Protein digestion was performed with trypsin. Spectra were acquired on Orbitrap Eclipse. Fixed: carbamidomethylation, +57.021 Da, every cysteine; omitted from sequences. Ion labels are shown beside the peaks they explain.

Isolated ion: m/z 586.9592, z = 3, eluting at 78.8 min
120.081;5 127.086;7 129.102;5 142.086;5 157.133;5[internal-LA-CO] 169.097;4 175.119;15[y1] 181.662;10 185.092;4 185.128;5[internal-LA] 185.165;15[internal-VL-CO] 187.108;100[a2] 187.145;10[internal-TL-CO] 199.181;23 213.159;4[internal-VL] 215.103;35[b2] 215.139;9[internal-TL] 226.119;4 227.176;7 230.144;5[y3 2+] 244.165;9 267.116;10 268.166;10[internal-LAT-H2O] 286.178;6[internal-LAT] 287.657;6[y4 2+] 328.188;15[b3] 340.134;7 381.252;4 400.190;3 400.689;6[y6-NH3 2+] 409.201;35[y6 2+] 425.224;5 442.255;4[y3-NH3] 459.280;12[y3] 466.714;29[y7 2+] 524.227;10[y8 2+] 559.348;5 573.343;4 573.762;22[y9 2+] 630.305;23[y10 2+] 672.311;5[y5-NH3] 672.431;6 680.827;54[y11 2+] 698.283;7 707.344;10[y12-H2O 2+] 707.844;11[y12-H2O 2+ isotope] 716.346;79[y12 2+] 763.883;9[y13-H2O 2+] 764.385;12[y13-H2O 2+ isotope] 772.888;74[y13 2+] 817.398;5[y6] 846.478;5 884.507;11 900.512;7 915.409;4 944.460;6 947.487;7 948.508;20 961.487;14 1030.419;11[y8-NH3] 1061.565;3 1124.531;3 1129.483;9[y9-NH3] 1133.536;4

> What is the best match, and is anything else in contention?
DVLATLVDDQDDQRR, probability 99%

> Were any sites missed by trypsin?
Yes, 1: after R14.

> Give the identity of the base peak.
m/z 187.108 = a2; the first 2 residues (DV), charge 1+, minus CO.

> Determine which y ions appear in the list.
y1, y3, y4, y6, y7, y8, y9, y10, y11, y12 and y13.

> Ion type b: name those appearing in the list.
b2 and b3.